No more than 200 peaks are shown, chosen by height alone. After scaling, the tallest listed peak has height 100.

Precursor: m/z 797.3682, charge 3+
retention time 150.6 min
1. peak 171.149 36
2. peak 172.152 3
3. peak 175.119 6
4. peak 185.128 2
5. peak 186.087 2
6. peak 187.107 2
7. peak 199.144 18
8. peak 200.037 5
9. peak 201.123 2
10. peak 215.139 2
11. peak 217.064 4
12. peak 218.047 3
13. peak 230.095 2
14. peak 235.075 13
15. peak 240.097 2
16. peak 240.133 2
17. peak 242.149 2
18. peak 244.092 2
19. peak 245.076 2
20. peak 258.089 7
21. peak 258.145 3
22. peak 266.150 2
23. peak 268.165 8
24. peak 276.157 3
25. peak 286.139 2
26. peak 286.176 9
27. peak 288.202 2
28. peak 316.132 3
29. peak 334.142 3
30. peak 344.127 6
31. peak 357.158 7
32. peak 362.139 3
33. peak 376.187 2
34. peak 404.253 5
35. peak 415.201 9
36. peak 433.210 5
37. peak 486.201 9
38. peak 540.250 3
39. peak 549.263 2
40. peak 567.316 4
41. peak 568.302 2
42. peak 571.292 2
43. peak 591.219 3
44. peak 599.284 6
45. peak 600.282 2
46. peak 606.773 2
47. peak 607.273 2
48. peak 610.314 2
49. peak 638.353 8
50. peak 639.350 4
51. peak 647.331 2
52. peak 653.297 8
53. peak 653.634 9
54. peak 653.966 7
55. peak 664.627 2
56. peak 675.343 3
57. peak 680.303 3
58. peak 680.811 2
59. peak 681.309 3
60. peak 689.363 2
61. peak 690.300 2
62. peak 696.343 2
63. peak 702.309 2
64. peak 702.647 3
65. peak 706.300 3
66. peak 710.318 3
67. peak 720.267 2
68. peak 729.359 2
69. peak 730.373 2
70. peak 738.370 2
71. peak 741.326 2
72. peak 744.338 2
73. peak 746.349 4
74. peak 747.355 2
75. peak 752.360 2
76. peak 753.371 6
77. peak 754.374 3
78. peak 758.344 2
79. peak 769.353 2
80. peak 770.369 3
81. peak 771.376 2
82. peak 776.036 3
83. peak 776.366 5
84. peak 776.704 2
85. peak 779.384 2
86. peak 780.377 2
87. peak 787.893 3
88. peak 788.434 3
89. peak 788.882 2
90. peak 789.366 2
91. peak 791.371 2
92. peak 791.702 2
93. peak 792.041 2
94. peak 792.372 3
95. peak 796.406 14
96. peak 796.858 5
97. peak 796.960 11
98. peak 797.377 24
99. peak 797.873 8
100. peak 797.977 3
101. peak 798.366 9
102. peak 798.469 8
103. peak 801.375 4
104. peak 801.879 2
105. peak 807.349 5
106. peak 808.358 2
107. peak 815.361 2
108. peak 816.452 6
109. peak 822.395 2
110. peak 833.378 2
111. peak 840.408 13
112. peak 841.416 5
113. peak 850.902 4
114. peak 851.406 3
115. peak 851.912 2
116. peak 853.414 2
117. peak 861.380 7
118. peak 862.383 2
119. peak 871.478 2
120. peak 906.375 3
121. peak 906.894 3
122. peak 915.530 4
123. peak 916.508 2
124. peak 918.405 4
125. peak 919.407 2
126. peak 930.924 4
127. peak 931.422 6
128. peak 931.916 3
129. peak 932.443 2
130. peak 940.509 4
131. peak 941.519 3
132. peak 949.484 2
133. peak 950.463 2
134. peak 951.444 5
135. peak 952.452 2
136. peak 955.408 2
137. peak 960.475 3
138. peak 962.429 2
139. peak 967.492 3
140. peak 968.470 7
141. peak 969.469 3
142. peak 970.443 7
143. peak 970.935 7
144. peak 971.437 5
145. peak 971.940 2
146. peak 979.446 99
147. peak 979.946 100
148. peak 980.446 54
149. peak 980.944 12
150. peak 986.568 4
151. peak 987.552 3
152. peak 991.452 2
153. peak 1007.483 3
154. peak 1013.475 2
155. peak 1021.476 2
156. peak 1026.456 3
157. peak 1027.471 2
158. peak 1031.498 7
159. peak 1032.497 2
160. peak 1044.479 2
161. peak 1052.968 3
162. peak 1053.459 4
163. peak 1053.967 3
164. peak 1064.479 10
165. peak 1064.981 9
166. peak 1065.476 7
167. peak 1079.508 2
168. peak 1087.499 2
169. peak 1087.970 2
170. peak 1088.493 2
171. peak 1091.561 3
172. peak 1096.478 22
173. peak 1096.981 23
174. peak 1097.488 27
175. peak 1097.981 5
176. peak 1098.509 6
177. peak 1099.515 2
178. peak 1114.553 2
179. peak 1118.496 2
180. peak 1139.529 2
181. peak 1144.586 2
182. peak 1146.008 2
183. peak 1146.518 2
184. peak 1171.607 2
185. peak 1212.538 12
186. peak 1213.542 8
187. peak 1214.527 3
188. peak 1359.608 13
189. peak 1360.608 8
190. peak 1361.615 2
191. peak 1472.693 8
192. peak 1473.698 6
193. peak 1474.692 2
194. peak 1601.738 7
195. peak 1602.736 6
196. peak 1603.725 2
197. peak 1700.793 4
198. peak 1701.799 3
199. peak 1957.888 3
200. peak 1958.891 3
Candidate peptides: {"VVSM(+15.99)PC(+57.02)VELFDEQSDAYKEK": "very strong, 99%"}
Formula: C103H160N24O37S2
Theoretical neutral mass: 2389.0818 Da
Mass error: +0.4 ppm
Intensity explained: 69%
Bonds covered: 18 of 19
Observed mass: 2389.083 Da
Order taken from the database: E19-K20
Interpreted peaks:
a2: 171.15
a2 isotope: 172.15
internal VS: 187.11
b2: 199.14
internal SM(+15.99)-H2O: 217.06
internal PC(+57.02)-CO: 230.10
internal SM(+15.99): 235.08
internal DE: 245.08
internal PC(+57.02): 258.09
y2-H2O: 258.15
b3-H2O: 268.17
y2: 276.16
b3: 286.18
internal VSM(+15.99)-H2O: 316.13
internal VSM(+15.99): 334.14
internal PC(+57.02)V: 357.16
internal LFD: 376.19
y3: 404.25
b4-H2O: 415.20
b4: 433.21
internal PC(+57.02)VE: 486.20
y9-H2O^2: 540.25
y9^2: 549.26
y4: 567.32
internal PC(+57.02)VEL: 599.28
internal PC(+57.02)VEL isotope: 600.28
y10^2: 606.77
y10^2 isotope: 607.27
y5: 638.35
y11^2: 680.30
y11^2 isotope: 680.81
y11^2 2nd isotope: 681.31
b6: 690.30
y17^3: 702.31
y17^3 isotope: 702.65
y6: 753.37
y6 isotope: 754.37
parent-CH4SO^3: 776.04
parent-CH4SO^3 isotope: 776.37
parent-CH4SO^3 2nd isotope: 776.70
b7: 789.37
parent-H2O^3: 791.37
parent-H2O^3 isotope: 791.70
parent-H2O^3 2nd isotope: 792.04
y13-H2O^2: 792.37
y13^2: 801.38
y13^2 isotope: 801.88
y7-H2O: 822.40
y7: 840.41
y7 isotope: 841.42
y14^2: 850.90
y14^2 isotope: 851.41
y14^2 2nd isotope: 851.91
b8: 918.41
b8 isotope: 919.41
y15^2: 930.92
y15^2 isotope: 931.42
y15^2 2nd isotope: 931.92
y8-H2O: 950.46
y8-NH3: 951.44
y8-NH3 isotope: 952.45
b9-CH4SO: 967.49
y8: 968.47
y8 isotope: 969.47
y16-H2O^2: 970.44
y16^2: 979.45
y16^2 isotope: 979.95
y16^2 2nd isotope: 980.45
y16^2 3rd isotope: 980.94
b9-H2O: 1013.48
b9: 1031.50
b9 isotope: 1032.50
y17^2: 1052.97
y18-CH4SO^2: 1064.48
y18-CH4SO^2 isotope: 1064.98
y18-CH4SO^2 2nd isotope: 1065.48
y9-H2O: 1079.51
y18-NH3^2: 1087.97
y18^2: 1096.48
y18^2 isotope: 1096.98
y18^2 2nd isotope: 1097.49
y18^2 3rd isotope: 1097.98
y19^2: 1146.01
y19^2 isotope: 1146.52
y10: 1212.54
y10 isotope: 1213.54
y11: 1359.61
y11 isotope: 1360.61
y11 2nd isotope: 1361.62
y12: 1472.69
y12 isotope: 1473.70
y12 2nd isotope: 1474.69
y13: 1601.74
y13 isotope: 1602.74
y14: 1700.79
y14 isotope: 1701.80
y16: 1957.89
y16 isotope: 1958.89

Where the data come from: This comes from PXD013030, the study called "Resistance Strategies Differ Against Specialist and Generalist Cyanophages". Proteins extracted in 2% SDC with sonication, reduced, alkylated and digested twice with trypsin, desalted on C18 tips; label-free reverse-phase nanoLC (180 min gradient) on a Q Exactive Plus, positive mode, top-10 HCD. Conditions of this sample: organism: Synechococcus; treatment: uninfected. The enzyme used for digestion was trypsin. Fragmentation used: HCD.